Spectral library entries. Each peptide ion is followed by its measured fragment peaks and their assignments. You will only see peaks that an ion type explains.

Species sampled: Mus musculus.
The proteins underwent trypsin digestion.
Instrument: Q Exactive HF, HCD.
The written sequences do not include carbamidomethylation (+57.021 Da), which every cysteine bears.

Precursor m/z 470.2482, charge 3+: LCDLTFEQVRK
120.081   999 (imm. F); 129.103   537 (y1-H2O); 130.087   212 (y1-NH3); 133.043   240 (imm. C(cam)); 147.113   184 (y1); 246.127   67 (a2); 274.122   63 (b2); 286.188   77 (y2-NH3);
303.214   104 (y2); 312.156   142 (DLT-H2O internal); 330.166   99 (DLT internal); 389.149   342 (b3); 402.282   85 (y3); 513.278   61 (EQVR internal); 513.315   63 (y4-NH3); 530.341   357 (y4);
659.385   461 (y5); 806.453   530 (y6); 890.479   67 (y7-NH3); 907.501   530 (y7); 1020.583   83 (y8)
Est. probability: 99%

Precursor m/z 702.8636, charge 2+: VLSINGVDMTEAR
175.119   407 (y1); 185.165   999 (a2); 213.160   683 (b2); 246.156   448 (y2); 282.181   568 (b3-H2O); 300.192   306 (b3); 607.288   630 (y5); 722.314   596 (y6);
780.427   464 (b8-H2O); 878.405   491 (y8); 975.422   234 (y9-NH3); 992.448   891 (y9); 1105.530   207 (y10); 1192.563   629 (y11)
Est. probability: 99%

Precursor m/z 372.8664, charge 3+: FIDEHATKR
110.072   374 (imm. H); 112.087   21 (imm. R-NH3); 120.081   999 (imm. F); 158.093   65 (y1-NH3); 175.119   425 (y1); 181.109   25 (HA-CO internal); 201.123   25 (ID-CO internal); 209.104   64 (HA internal);
229.119   35 (ID internal); 233.165   171 (a2); 239.114   25 (EH-CO internal); 249.099   71 (EH-H2O internal); 267.109   56 (EH internal); 297.677   26 (y5-H2O++); 303.214   38 (y2); 306.683   171 (y5++);
362.198   52 (y6-H2O++); 364.125   39 (DEH-H2O internal); 371.204   33 (y6++); 382.136   65 (DEH internal); 387.235   25 (y3-NH3); 404.262   144 (y3); 428.718   86 (y7++); 453.172   19 (DEHA internal);
457.289   33 (y4-H2O); 458.273   38 (y4-NH3); 475.299   390 (y4); 485.261   24 (y8++); 612.359   142 (y5); 741.401   35 (y6); 856.429   64 (y7)
Est. probability: 99%